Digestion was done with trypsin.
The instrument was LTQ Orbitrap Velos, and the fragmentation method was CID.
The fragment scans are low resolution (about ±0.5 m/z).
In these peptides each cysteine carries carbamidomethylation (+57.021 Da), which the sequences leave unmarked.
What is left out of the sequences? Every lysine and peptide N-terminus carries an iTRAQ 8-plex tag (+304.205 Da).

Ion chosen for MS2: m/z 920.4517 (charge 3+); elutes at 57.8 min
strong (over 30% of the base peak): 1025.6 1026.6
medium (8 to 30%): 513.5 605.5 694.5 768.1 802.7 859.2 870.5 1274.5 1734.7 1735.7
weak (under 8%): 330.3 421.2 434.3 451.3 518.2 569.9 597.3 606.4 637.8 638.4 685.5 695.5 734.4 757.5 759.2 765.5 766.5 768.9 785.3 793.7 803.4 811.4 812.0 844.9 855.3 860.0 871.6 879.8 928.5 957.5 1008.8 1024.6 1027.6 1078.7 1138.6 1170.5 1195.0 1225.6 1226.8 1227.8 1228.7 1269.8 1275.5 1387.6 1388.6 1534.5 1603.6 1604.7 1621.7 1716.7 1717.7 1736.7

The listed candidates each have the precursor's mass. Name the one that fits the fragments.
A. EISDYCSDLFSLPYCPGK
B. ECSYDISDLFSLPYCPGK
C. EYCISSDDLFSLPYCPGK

EYCISSDDLFSLPYCPGK, listed as C.

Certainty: 99%
Explained peaks:
1025.6  y6
1026.6  y6 iso1
802.7  b11-H2O^2
605.5  y3
859.2  b12-H2O^2
694.5  b9^2
513.5  y6^2
1734.7  b12
870.5  b4
1735.7  b12 iso1
768.1  b10^2
1274.5  b8
765.5  y4
434.3  b1
1275.5  b8 iso1
1387.6  b9
569.9  y7^2
606.4  y3 iso1
1388.6  b9 iso1
957.5  b5
871.6  b4 iso1
811.4  b11^2
597.3  b2
451.3  y1
1138.6  y7
928.5  y5
1225.6  y8
766.5  y4 iso1
757.5  b3